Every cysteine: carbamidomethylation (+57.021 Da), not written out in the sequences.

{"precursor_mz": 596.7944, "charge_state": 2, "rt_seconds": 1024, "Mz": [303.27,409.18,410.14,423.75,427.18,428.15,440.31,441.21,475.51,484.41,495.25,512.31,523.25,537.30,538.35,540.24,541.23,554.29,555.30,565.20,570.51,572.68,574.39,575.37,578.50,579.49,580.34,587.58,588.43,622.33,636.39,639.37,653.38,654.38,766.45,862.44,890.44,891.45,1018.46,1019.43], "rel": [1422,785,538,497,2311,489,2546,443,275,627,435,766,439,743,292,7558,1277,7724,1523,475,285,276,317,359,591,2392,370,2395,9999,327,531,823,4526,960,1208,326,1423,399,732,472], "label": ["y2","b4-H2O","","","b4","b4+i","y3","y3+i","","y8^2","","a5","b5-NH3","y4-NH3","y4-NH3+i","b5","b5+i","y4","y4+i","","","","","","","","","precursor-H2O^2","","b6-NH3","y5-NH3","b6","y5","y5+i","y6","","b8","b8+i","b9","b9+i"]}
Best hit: (-17.03)-QNSNLVNHQR (very high)
Modified residues: cyclisation to pyroglutamate on the N-terminus; Theoretical neutral mass: 1191.5745 Da; Mass error: -0.2 ppm; Backbone bonds with an ion: 7 of 9; Residues the ladder does not order: Q1-N2, S3-N4

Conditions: Conditions of this sample: run type: standard; material: synthetic tryptic peptide pool. Fragment spectra were generated by CID and measured on Orbitrap Fusion ETD. Fragment m/z values are accurate only to about 0.5. Material: synthetic peptides.